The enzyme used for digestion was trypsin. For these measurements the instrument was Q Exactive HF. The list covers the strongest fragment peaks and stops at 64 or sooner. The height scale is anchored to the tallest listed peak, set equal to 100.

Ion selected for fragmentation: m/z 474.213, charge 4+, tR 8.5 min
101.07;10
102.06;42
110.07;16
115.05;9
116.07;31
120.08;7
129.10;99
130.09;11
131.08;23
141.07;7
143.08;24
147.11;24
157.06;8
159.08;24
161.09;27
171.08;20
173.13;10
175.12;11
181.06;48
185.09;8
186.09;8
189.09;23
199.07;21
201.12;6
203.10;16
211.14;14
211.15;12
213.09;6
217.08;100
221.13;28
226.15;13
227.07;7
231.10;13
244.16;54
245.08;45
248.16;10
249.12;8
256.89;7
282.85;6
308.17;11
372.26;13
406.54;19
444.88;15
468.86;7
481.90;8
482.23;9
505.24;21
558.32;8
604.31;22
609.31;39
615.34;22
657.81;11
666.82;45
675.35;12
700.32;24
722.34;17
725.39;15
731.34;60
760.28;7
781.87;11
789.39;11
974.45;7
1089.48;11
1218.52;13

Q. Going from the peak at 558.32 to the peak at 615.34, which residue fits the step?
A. The interval measures 57.02 and matches glycine (G), residue mass 57.02.

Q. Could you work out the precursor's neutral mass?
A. In daltons, 1892.823, from (m/z − 1.00728) × 4.

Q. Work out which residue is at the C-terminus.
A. Lysine, written K.

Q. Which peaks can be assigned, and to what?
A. Imm-E (102.06) | y1-H2O (129.10) | y1-NH3 (130.09) | y1 (147.11) | a2 (217.08) | y2-H2O (226.15) | b2-H2O (227.07) | y2 (244.16) | b2 (245.08) | y6²⁺ (308.17) | y3 (372.26) | y11³⁺ (406.54) | y12³⁺ (444.88) | y5 (558.32) | y11²⁺ (609.31) | y6 (615.34) | y12-H2O²⁺ (657.81) | y12²⁺ (666.82) | y13-H2O²⁺ (722.34) | y13²⁺ (731.34) | y14²⁺ (781.87)

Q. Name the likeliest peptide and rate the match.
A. DESTEDSRTEEGGEKPK (confidence 0.99)

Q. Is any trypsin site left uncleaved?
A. Yes: after R8 (1 in all).